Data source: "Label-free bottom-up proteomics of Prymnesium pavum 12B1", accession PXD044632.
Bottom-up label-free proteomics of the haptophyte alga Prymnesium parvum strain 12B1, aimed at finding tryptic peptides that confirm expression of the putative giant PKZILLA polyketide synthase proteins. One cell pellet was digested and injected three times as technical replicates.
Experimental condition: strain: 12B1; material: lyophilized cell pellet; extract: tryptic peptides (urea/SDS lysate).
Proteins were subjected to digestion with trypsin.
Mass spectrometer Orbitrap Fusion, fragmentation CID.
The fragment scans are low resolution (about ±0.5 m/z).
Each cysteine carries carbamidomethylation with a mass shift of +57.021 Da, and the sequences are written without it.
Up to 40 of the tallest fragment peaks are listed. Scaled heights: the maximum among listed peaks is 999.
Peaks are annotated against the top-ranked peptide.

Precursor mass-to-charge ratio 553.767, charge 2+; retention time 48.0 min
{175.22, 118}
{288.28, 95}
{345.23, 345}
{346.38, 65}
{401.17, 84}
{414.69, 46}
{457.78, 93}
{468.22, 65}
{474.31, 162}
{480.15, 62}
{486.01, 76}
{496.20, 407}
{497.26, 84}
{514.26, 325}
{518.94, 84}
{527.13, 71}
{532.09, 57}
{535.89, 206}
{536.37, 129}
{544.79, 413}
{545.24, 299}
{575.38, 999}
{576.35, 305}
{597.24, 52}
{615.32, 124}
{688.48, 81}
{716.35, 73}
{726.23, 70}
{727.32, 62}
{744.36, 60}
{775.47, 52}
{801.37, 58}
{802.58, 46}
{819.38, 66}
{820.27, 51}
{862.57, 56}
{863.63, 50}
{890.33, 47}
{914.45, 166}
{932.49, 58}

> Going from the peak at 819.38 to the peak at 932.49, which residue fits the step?
Observed difference: 113.11. Matching residue: leucine or isoleucine (L/I). Residue mass: 113.08.

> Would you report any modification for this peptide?
No, none to report.

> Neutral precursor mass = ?
Using (m/z − 1.00728) × 2, the mass is 1105.519 Da.

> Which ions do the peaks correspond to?
y1 at 175.22 | y2 at 288.28 | y3 at 345.23 | b4-H2O at 401.17 | y4 at 474.31 | b5-H2O at 514.26 | prec-H2O++ at 544.79 | y5 at 575.38 | y5 isotope at 576.35 | b6-H2O at 615.32 | y6 at 688.48 | b7-H2O at 744.36 | y7 at 775.47 | b8-H2O at 801.37 | b8 at 819.38 | b9-H2O at 914.45 | b9 at 932.49

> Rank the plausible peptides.
  ESDSITEGLR: near certain